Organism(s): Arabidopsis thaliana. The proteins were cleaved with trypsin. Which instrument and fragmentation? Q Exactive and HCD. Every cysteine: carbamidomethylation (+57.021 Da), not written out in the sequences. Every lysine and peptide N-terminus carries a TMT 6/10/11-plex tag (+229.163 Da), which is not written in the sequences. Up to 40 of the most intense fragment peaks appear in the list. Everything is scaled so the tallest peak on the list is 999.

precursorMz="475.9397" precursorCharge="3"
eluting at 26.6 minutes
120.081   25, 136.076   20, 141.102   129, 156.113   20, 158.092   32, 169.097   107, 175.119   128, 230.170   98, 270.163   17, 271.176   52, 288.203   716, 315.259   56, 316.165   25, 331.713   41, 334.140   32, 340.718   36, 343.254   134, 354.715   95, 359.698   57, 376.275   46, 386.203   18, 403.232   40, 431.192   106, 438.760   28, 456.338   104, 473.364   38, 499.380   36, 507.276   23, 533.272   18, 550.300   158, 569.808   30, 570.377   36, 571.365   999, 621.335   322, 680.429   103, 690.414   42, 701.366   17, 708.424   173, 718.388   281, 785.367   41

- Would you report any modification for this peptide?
  No.

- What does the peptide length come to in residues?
  It contains 10 residues.

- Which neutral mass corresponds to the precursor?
  1424.797 Da = 3 × (m/z − 1.00728).

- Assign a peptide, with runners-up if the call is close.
  LLDHPAFDLR (firm)

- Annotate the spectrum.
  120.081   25 Imm-F, 136.076   20 n/a, 141.102   129 int. PA-CO, 156.113   20 n/a, 158.092   32 y1-NH3, 169.097   107 int. PA, 175.119   128 y1, 230.170   98 whole tag, 270.163   17 n/a, 271.176   52 y2-NH3, 288.203   716 y2, 315.259   56 a1, 316.165   25 int. PAF, 331.713   41 n/a, 334.140   32 int. AFD, 340.718   36 n/a, 343.254   134 b1, 354.715   95 b4++, 359.698   57 y6++, 376.275   46 n/a, 386.203   18 y3-NH3, 403.232   40 y3, 431.192   106 int. PAFD, 438.760   28 b6++, 456.338   104 b2, 473.364   38 n/a, 499.380   36 n/a, 507.276   23 n/a, 533.272   18 y4-NH3, 550.300   158 y4, 569.808   30 b8++, 570.377   36 n/a, 571.365   999 b3, 621.335   322 y5, 680.429   103 a4, 690.414   42 b4-H2O, 701.366   17 y6-NH3, 708.424   173 b4, 718.388   281 y6, 785.367   41 n/a

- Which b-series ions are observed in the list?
  b1, b2, b3, b4, b6 and b8.

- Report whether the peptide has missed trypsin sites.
  There are none.

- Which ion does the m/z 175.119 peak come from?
  The signal at m/z 175.119 corresponds to y1, namely the last residue (R), charge 1+.

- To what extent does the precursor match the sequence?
  Since the calculated m/z is 475.9399, the error works out to -0.4 ppm.